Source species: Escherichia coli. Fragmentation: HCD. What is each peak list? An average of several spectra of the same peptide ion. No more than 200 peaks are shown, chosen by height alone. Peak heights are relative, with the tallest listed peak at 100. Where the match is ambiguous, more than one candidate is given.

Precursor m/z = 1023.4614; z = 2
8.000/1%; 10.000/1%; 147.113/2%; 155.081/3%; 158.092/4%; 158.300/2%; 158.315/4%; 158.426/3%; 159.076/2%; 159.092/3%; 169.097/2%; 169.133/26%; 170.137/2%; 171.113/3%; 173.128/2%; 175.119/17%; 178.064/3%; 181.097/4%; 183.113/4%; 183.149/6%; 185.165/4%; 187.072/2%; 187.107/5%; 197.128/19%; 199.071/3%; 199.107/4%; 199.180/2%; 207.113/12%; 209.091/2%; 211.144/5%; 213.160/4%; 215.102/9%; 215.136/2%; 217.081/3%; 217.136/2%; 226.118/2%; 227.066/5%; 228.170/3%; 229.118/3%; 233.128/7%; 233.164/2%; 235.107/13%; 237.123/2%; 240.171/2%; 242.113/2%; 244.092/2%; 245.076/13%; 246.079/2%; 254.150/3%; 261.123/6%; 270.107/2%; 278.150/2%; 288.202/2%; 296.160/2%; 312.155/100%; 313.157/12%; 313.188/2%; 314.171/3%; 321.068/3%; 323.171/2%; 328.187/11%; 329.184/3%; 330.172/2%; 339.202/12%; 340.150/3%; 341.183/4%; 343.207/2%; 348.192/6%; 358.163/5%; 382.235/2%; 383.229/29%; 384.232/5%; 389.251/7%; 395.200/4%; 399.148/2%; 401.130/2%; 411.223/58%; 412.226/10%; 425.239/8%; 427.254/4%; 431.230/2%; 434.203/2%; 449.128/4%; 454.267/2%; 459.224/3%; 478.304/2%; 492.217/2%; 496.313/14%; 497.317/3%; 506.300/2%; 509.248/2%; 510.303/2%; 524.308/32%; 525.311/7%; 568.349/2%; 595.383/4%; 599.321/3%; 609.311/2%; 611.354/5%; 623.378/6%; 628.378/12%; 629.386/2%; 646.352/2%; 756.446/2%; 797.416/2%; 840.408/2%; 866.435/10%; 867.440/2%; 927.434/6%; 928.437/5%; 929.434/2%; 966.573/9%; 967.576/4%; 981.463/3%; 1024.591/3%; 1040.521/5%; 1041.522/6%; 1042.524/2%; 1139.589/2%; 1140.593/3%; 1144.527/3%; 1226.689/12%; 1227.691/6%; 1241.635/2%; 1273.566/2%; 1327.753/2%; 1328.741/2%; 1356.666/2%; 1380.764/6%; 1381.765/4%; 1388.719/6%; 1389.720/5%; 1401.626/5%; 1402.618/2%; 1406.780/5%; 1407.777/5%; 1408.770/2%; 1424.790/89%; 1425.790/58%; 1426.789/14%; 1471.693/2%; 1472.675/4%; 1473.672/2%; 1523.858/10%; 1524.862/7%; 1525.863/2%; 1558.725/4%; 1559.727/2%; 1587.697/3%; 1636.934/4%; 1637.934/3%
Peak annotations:
mz,ion
175.119,y1
245.076,b2
1041.522,y9 iso1
927.434,y8
928.437,y8 iso1
1040.521,y9
358.163,b3
227.066,b2-H2O
158.092,y1-NH3
395.200,y3
217.081,a2
1140.593,y10 iso1
340.150,b3-H2O
929.434,y8 iso2
1042.524,y9 iso2
246.079,b2 iso1
509.248,y4
1139.589,y10
840.408,y7
492.217,y4-NH3
Candidate sequences:
1. EDIMSDDTVISTMVNGYR, strong, 90%
Modifications: none; Monoisotopic mass: 2044.9082 Da; Matched intensity: 9%; Bonds covered: 9 of 17; Organism: Escherichia coli; Order not shown by the fragments: E1-D2, M4-T8, T12-V14, G16-Y17